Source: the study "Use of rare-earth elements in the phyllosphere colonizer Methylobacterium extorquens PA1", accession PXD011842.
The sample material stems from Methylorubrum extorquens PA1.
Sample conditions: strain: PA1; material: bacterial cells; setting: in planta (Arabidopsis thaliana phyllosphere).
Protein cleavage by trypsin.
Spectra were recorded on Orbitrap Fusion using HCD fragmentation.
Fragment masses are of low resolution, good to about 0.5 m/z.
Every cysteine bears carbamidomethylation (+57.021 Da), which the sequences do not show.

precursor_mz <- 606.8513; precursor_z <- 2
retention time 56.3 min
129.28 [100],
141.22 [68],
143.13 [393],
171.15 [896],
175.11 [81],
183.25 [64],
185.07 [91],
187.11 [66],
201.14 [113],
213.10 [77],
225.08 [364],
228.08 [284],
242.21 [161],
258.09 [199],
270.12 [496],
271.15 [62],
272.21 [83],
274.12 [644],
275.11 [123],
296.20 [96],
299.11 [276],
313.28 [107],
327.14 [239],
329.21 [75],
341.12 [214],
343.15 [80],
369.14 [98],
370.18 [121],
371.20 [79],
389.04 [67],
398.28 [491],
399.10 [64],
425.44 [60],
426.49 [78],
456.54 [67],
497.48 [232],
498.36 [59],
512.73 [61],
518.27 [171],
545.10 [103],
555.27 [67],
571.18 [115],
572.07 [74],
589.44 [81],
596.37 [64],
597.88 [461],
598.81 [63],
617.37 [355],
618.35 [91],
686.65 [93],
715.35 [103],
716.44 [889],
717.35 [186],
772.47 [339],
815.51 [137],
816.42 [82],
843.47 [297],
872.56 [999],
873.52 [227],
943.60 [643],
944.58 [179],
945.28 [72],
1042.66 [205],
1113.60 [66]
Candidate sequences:
1) VAVAGVVVEDVR (prob. 99%)
Mods: none
Theoretical neutral mass: 1211.6874 Da
Precursor error: +0.5 ppm
Explained intensity: 66%
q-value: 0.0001
Observed mass: 1211.688 Da
Residues whose order the peaks leave open: E9-D10
Peak assignments: 143.13 (a2) | 171.15 (b2) | 175.11 (y1) | 242.21 (a3) | 270.12 (b3) | 274.12 (y2) | 313.28 (a4) | 341.12 (b4) | 398.28 (b5) | 399.10 (b5 13C) | 497.48 (b6) | 498.36 (b6 13C) | 518.27 (y4) | 596.37 (b7) | 597.88 (p-H2O^2) | 617.37 (y5) | 618.35 (y5 13C) | 716.44 (y6) | 717.35 (y6 13C) | 815.51 (y7) | 816.42 (y7 13C) | 872.56 (y8) | 873.52 (y8 13C) | 943.60 (y9) | 944.58 (y9 13C) | 1042.66 (y10) | 1113.60 (y11)